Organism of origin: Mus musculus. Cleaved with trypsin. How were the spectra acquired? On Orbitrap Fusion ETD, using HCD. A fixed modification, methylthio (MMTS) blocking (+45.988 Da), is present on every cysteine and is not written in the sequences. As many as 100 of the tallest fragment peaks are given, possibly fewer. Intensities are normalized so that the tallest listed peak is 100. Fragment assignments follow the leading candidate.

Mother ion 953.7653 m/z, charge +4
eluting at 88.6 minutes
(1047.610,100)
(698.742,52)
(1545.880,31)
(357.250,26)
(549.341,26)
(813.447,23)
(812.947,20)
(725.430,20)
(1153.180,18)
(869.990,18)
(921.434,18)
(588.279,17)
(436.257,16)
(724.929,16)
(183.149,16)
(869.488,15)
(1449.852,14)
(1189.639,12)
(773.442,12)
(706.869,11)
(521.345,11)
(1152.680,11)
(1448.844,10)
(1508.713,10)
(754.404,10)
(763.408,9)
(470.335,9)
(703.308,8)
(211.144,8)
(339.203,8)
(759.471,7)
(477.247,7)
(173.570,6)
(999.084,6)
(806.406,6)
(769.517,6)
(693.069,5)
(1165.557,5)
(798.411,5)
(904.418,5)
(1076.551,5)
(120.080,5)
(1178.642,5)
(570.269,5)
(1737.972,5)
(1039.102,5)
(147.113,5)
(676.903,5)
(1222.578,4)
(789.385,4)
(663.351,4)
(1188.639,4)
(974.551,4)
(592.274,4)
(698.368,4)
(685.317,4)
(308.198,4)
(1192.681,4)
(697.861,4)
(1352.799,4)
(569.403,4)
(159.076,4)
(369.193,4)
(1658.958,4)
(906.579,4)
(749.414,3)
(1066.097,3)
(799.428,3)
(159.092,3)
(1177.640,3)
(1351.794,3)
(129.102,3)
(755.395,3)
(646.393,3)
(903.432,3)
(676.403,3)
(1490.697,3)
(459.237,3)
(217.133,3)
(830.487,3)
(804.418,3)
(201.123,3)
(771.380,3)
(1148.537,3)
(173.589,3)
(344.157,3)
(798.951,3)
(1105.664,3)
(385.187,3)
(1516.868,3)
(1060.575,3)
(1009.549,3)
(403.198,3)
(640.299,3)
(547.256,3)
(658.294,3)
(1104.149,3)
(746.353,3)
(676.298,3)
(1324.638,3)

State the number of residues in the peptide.
Number of residues: 36.

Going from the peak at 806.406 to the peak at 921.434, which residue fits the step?
Subtraction gives 115.028, which matches the residue mass of aspartate (D) (115.027).

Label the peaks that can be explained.
147.11 → y1 +K
357.25 → y3 +PL
470.34 → y4 +L
569.40 → y5 +V
769.52 → y7 +SI
906.58 → y8 +H
1545.88 → y14
773.44 → y14^2+
1658.96 → y15 +I
999.08 → y18^2+ +PLQ
1047.61 → y19^2+ +P
698.74 → y19^3+
1104.15 → y20^2+ +L
1152.68 → y21^2+ +P
830.49 → y23^3+ +GQ
201.12 → b2 +LS
806.41 → b8
921.43 → b9 +D
1165.56 → b11 +PF
1222.58 → b12 +G
1508.71 → b15 +TGQ
129.10 → y1-H2O
1039.10 → y19-NH3^2+
676.30 → b7-NH3
789.39 → b8-NH3
1148.54 → b11-NH3
1490.70 → b15-H2O
159.08 → int GT
183.15 → int PL-CO
211.14 → int PL
308.20 → int PLP
339.20 → int QPL
344.16 → int QQS
403.20 → int PFGT
436.26 → int QPLP
549.34 → int PPLQI
588.28 → int PFGTGQ
646.39 → int PLPPLQ
120.08 → imm. F
1153.18 → y21^2+ 13C

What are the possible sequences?
LSSSFGNLDPFGTGQPLPPLQIPQQSAQHSIVLPLK
Estimated confidence: 99%